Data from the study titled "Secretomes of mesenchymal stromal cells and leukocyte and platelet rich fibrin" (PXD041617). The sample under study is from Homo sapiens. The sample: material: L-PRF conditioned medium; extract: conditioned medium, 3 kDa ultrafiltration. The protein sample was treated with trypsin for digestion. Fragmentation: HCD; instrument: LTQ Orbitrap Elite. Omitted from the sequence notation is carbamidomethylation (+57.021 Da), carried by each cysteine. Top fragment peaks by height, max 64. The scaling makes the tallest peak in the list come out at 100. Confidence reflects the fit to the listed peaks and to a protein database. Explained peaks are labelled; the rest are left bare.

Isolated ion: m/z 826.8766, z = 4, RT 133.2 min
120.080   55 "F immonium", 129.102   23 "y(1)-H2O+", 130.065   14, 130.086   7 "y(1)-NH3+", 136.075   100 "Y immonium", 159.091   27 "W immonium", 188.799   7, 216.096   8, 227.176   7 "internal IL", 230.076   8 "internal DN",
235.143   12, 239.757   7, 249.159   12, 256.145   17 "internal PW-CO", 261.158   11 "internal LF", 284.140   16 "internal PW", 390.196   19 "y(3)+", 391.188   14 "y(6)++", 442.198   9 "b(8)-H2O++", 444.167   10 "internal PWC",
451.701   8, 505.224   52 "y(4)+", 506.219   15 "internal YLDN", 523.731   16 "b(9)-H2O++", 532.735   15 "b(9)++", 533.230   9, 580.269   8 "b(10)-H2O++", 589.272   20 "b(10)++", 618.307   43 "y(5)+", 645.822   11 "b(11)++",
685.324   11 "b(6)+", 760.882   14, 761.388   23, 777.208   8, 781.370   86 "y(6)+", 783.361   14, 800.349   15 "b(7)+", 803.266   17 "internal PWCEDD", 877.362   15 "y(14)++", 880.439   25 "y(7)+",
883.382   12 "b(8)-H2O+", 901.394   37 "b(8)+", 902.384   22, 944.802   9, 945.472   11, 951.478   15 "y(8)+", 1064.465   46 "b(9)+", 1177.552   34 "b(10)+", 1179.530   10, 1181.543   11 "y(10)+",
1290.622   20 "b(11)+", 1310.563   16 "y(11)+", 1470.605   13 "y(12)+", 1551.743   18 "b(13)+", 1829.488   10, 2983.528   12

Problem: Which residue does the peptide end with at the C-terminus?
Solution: That is lysine (K).

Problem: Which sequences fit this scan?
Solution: SRNPETDTYILFNPWCEDDAVYLDNEK (0.99)

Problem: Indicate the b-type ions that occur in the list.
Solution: b6, b7, b8, b9, b10, b11 and b13.

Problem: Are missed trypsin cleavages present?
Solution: Yes; the enzyme missed 1, after R2.

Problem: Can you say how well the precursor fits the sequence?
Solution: The calculated m/z is 826.8739, so the error is +3.2 ppm.

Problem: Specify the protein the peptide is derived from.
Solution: Coagulation factor XIII A chain (F13A1, P00488), residues 174 to 200.